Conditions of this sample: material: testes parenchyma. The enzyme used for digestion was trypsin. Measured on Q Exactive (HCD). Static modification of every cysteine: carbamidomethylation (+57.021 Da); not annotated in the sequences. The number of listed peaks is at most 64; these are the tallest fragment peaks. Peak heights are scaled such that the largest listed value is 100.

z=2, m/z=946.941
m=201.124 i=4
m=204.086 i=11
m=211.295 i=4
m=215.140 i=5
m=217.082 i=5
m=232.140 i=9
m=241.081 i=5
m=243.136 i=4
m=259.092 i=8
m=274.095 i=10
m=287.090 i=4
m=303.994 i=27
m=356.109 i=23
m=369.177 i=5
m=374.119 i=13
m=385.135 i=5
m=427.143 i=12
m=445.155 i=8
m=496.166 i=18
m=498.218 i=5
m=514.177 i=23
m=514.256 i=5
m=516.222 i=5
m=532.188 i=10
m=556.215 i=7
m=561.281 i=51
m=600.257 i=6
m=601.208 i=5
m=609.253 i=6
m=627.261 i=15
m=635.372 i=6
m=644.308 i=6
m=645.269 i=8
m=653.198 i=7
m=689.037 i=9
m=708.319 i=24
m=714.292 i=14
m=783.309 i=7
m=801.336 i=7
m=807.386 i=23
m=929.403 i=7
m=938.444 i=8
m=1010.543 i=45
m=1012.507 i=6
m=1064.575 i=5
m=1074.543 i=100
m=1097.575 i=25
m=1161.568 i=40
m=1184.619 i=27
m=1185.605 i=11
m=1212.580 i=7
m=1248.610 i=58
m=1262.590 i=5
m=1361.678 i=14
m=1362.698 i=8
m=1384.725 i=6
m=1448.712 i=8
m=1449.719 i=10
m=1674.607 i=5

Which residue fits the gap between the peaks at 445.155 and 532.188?
The interval measures 87.033 and matches serine (S), residue mass 87.032.

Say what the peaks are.
232.140 = y_2 +GR, 561.281 = y_5 +PTM, 708.319 = y_6 +M(ox), 807.386 = y_7 +V, 1074.543 = y_10 +PAV, 1161.568 = y_11 +S, 1248.610 = y_12 +S, 1361.678 = y_13 +L, 1448.712 = y_14 +S, 259.092 = b_2 +EE, 374.119 = b_3 +D, 445.155 = b_4 +A, 532.188 = b_5 +S, 645.269 = b_6 +L, 1010.543 = y_10-CH4SO, 1097.575 = y_11-CH4SO, 1384.725 = y_14-CH4SO, 241.081 = b_2-H2O, 356.109 = b_3-H2O, 427.143 = b_4-H2O, 514.177 = b_5-H2O, 627.261 = b_6-H2O, 714.292 = b_7-H2O, 801.336 = b_8-H2O, 201.124 = SL internal, 1449.719 = y_14 isotope

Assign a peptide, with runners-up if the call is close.
1. EEDASLSSPAVVM(ox)PTMGR 0.99

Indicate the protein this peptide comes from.
Methylmalonate-semialdehyde/malonate-semialdehyde dehydrogenase [acylating], mitochondrial (ALDH6A1, Q07536), residues 520 to 537.